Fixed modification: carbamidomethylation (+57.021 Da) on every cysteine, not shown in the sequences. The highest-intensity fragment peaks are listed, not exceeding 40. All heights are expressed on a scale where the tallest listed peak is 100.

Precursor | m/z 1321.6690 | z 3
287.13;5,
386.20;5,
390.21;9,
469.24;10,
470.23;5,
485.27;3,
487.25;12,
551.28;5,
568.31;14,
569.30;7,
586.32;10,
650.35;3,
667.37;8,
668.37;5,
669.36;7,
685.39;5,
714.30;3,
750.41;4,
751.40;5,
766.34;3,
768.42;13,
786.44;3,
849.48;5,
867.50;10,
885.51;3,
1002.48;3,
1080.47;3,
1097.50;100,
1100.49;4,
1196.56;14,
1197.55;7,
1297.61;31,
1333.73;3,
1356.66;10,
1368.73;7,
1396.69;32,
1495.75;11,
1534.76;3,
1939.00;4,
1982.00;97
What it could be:
1. SSMVLTKMKEIAEAYLGKTVTN[Deamidated]AVVTVPAYFNDSQR [about even]
2. SSMVLTKMKEIAEAYLGKTVTNAVVTVPAYFNDSQR as its M+1 isotope [less likely]
The extra dalton could be deamidation or an isotope peak.
Neutral mass: 3961.985 Da
Interpreted peaks for the leading candidate:
390.21: y3+
766.34: y6+
1080.47: y9-NH3+
1097.50: y9+
1196.56: y10+
1297.61: y11+
1396.69: y12+
1495.75: y13+
1982.00: precursor++

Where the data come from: Species: Homo sapiens. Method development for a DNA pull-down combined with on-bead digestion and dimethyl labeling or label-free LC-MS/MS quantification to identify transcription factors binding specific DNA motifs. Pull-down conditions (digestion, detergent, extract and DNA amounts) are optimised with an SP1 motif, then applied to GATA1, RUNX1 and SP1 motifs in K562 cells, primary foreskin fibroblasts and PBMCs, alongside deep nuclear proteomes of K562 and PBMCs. Conditions of this sample: strain: K562; treatment: none (nuclear proteome); extract: nuclear extract, FASP digest; method: label-free, SAX fractionation; fraction: SAX pH 11. Fragmentation type: HCD.